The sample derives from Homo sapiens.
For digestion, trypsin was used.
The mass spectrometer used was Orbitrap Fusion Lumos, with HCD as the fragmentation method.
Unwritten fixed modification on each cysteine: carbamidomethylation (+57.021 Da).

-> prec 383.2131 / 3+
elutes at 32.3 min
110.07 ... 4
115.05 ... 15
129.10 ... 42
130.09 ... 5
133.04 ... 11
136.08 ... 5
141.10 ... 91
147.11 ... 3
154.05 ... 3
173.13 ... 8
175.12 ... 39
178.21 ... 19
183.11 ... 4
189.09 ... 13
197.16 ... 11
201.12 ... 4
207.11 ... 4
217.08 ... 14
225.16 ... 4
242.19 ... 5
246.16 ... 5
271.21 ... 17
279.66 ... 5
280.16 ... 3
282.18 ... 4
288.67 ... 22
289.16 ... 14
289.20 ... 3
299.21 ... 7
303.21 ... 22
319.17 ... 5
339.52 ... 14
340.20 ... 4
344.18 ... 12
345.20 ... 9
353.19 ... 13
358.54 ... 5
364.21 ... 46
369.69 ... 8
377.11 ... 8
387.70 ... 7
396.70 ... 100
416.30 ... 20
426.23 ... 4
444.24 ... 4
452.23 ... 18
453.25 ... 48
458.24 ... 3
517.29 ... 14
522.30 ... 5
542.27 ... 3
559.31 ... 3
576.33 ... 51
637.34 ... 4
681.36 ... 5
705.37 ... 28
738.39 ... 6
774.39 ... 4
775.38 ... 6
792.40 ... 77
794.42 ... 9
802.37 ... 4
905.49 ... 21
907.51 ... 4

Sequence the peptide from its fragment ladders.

The precursor, m/z 383.2131 with charge state 3+, has neutral mass 1146.617 Da.

The y series goes from the C-terminus, and its starting value is water plus a proton (19.018):
y1 175.12: +156.10 = R
y2 303.21: +128.09 = K
y3 416.30: +113.09 = L/I
y4 576.33: +160.03 = C(+57.02)
y5 705.37: +129.04 = E
y6 792.40: +87.03 = S
y7 905.49: +113.09 = L/I
How far from the last y ion to MH+? 242.13 = a gap, perhaps E + L/I, or K + N

Sequence with mass gaps: [gap 242.13]LSECLKR. I and L are not distinguished.

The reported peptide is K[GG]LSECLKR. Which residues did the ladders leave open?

- K[GG]: calculated 242.138, observed 242.13
Peptide mass: 1146.618 Da (calculated).

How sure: secure, 99%
What each peak is:
133.04  imm C(cam)
173.13  internal-LS-CO
175.12  y1
183.11  internal-LS-H2O
189.09  internal-SE-CO
201.12  internal-LS
217.08  internal-SE
242.19  internal-LK
280.16  y4-NH3++
288.67  y4++
303.21  y2
344.18  y5-H2O++
353.19  y5++
377.11  internal-SEC
387.70  y6-H2O++
396.70  y6++
416.30  y3
426.23  b3-NH3
444.24  y7-H2O++
453.25  y7++
559.31  y4-NH3
576.33  y4
705.37  y5
774.39  y6-H2O
775.38  y6-NH3
792.40  y6
905.49  y7